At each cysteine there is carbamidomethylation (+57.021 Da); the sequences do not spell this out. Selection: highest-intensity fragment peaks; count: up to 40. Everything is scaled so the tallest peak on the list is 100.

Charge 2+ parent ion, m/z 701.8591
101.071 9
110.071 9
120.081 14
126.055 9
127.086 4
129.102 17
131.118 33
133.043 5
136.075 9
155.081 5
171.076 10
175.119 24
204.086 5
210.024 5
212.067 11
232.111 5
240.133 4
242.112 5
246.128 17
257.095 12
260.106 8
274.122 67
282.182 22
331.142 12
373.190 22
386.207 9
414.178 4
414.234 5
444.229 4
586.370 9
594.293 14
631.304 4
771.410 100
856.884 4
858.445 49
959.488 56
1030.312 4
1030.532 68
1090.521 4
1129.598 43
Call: LCVATSPAGTAQAR
Posterior probability: 90%
Lower-ranked matches: none
PTMs: only the fixed ones; Chemical formula: C57H99N19O20S; Mass error: +0.1 ppm; Explained intensity: 69%; Bonds covered: 6 of 13; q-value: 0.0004; Source protein: Basement membrane-specific heparan sulfate proteoglycan core protein (HSPG2, P98160); Precursor neutral mass: 1401.704 Da
Marked peaks:
101.071 9 Imm-Q
110.071 9 unknown
120.081 14 unknown
126.055 9 unknown
127.086 4 unknown
129.102 17 unknown
131.118 33 unknown
133.043 5 Imm-C(cam)
136.075 9 unknown
155.081 5 unknown
171.076 10 unknown
175.119 24 y1+
204.086 5 unknown
210.024 5 unknown
212.067 11 unknown
232.111 5 int CV-CO
240.133 4 unknown
242.112 5 unknown
246.128 17 a2+
257.095 12 unknown
260.106 8 int CV
274.122 67 b2+
282.182 22 unknown
331.142 12 int CVA
373.190 22 b3+
386.207 9 y8++
414.178 4 unknown
414.234 5 unknown
444.229 4 b4+
586.370 9 unknown
594.293 14 unknown
631.304 4 unknown
771.410 100 y8+
856.884 4 unknown
858.445 49 y9+
959.488 56 y10+
1030.312 4 unknown
1030.532 68 y11+
1090.521 4 unknown
1129.598 43 y12+

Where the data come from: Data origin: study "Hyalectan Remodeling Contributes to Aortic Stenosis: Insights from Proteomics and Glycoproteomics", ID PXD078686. The specimen is from Homo sapiens. Experimental condition: material: aortic valve leaflet; extract: 4 M guanidine hydrochloride extract (core matrisome), deglycosylated. The protein sample was treated with trypsin for digestion. Measured on Q Exactive HF (HCD).